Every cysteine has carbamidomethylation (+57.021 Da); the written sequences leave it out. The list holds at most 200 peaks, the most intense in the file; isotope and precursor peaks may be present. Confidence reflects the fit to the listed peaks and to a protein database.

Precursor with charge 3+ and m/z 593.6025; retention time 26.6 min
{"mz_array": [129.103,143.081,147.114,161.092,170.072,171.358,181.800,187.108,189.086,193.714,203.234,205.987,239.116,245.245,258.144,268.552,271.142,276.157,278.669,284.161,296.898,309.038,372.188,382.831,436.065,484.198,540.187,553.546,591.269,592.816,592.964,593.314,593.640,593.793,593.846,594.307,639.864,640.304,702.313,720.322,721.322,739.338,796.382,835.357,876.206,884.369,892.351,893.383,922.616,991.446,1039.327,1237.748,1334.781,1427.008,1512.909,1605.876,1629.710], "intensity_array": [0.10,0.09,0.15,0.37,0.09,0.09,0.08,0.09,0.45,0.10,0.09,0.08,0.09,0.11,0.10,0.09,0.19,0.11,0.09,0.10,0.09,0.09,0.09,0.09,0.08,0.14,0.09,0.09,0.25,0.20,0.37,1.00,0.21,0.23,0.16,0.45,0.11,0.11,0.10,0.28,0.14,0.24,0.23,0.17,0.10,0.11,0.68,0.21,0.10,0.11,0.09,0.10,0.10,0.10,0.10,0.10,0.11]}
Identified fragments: 147.114 is y1 | 276.157 is y2 | 591.269 is y5 | 720.322 is y6 | 835.357 is y7 | 892.351 is y8 | 991.446 is y9 | 739.338 is y12²⁺ | 189.086 is b2 | 129.103 is y1-H2O | 258.144 is y2-H2O | 702.313 is y6-H2O | 284.161 is b3-H2O | 161.092 is a2 | 372.188 is internal K[GG]E | 721.322 is y6 iso1
Likeliest peptide: STLK[GG]EDVGDEGEEEK 99%
Modified residues: a diglycine remnant of ubiquitin on K4; Precursor mass error: +0.2 ppm; Matched intensity: 36%; Backbone bonds with an ion: 9 of 14; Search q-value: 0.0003; Protein match: Cytoplasmic dynein 1 heavy chain 1 (DYNC1H1, Q14204); Position in protein: 82-96; Precursor neutral mass: 1777.786 Da; Stretches of unproven order: S1-T2, K4-D6, G11-E13

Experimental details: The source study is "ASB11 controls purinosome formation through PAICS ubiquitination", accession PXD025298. Sample source (organism): Homo sapiens. Recorded for this sample: material: kidney cells; treatment: proteasome inhibitor MG132; dose: 1 mM; time: 16 hours; medium: SILAC DMEM with 10% dialyzed fetal bovine serum; extract: K-ε-GG ubiquitin remnant peptide enrichment; method: SILAC (heavy Arg10/Lys6 vs light), Orbitrap Elite; silac mix: ASB11 overexpression (heavy) vs empty vector (light). Peptides were produced with trypsin as the protease. How were the ions fragmented? By HCD.